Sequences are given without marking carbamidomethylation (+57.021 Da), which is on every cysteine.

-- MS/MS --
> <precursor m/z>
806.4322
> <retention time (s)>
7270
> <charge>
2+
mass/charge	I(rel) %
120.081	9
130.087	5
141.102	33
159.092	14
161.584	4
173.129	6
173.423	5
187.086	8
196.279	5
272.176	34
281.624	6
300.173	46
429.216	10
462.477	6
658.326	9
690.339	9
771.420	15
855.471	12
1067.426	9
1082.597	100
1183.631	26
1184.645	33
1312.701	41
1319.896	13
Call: LWETPTLLWEAPR (confidence 99%)
Monoisotopic mass: 1610.8457 Da; Precursor error: +2.6 ppm; Bonds covered: 6 of 12; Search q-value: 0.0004; From protein: Lipase maturation factor 2 (Lmf2, Q8C3X8); Organism: Mus musculus; Observed mass: 1610.850 Da; Specificity: one end was not made by the enzyme; Residues whose order the peaks leave open: L1-W2, P5-L7, W9-A11, P12-R13
Matched peaks:
mz,ion
272.176,y2
658.326,y5
771.420,y6
1082.597,y9
1183.631,y10
1312.701,y11
300.173,b2
429.216,b3
159.092,imm(W)

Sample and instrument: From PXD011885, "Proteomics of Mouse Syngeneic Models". Organism of origin: Mus musculus. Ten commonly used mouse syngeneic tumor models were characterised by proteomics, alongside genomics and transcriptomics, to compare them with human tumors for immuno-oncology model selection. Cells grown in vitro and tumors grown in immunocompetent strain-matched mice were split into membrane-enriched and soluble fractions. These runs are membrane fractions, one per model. Experimental condition: strain: EMT6; tumor type: breast cancer; extract: membrane-enriched fraction. Proteolytic enzyme: trypsin. Setup: Q Exactive, HCD.